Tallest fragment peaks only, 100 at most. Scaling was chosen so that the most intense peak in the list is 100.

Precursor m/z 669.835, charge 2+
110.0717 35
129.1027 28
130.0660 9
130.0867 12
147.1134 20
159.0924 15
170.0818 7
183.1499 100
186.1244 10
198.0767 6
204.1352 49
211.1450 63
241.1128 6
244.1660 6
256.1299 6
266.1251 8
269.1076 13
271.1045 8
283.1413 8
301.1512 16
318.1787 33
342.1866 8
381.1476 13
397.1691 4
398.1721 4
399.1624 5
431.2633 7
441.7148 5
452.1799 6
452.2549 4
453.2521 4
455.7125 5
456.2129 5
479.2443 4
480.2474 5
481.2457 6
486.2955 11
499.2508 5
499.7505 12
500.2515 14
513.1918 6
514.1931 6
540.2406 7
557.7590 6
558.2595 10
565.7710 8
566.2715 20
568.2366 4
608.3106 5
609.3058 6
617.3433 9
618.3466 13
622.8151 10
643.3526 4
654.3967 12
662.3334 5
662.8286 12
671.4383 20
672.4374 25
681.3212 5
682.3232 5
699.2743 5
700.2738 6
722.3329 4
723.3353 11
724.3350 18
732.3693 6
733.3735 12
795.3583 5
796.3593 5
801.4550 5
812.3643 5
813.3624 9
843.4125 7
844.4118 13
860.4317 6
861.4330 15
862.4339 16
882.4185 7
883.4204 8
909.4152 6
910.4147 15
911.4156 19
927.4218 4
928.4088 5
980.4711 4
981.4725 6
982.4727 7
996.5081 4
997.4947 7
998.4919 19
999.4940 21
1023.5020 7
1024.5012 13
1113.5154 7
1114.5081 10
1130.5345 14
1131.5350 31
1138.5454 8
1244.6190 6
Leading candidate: PIMHQDWLNGK
Estimated probability: 0.99
Next best: n/a
Modifications: none
Elemental formula: C60H91N17O16S
Matched intensity: 39%
Measured neutral mass: 1337.655 Da
Labelled peaks: 110.0717 Imm-H; 129.1027 y1-H2O; 130.0867 y1-NH3; 147.1134 y1; 159.0924 Imm-W; 183.1499 a2; 186.1244 y2-H2O; 204.1352 y2; 211.1450 b2; 301.1512 y3-NH3; 318.1787 y3; 342.1866 b3; 397.1691 internal MHQ; 431.2633 y4; 479.2443 b4; 499.2508 y8^2; 617.3433 y5; 722.3329 b6; 732.3693 y6; 860.4317 y7; 980.4711 y8-NH3; 997.4947 y8

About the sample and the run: This one is from Saccharomyces cerevisiae. The sample: material: mitochondria; method: Orbitrap Exploris 480, DDA positive mode. Peptides were generated by digestion with trypsin.